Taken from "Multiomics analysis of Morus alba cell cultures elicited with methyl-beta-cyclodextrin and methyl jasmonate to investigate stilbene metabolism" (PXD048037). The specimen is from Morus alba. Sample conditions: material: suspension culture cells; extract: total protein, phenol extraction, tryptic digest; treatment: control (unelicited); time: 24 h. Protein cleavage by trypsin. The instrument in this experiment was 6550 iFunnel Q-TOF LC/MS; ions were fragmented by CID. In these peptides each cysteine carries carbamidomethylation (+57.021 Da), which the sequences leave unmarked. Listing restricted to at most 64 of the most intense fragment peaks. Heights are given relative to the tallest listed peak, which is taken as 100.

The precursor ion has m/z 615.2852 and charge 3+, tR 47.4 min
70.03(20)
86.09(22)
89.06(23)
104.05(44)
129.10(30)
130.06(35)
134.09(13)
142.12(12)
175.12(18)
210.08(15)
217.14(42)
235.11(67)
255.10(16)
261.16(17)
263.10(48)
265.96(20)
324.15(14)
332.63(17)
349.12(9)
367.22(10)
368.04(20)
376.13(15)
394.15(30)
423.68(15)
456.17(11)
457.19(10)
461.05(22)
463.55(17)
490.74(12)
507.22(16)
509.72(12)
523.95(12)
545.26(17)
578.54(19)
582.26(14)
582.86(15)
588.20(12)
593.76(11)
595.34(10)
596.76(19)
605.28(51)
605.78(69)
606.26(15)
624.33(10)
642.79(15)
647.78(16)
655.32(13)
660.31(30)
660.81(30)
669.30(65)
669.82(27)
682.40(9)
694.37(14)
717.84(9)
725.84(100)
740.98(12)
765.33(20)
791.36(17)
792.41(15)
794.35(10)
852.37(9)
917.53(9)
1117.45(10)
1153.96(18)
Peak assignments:
  261.16 y3
  490.74 y10++
  605.28 y13++
  669.30 y14++
  725.84 y15++
  791.36 y16++
  263.10 b2
  394.15 b3
  507.22 b4
  129.10 y1-H2O
  596.76 y13-NH3++
  660.31 y14-H2O++
  660.81 y14-NH3++
  376.13 b3-H2O
  647.78 b12-NH3++
  235.11 a2
  86.09 imm L/I
  104.05 imm M
  605.78 y13++ M+1
Top candidate: DFMIQGGDFDKGNGTGGK 90%
Calculated monoisotopic mass: 1842.8207 Da; Share of listed intensity explained: 50%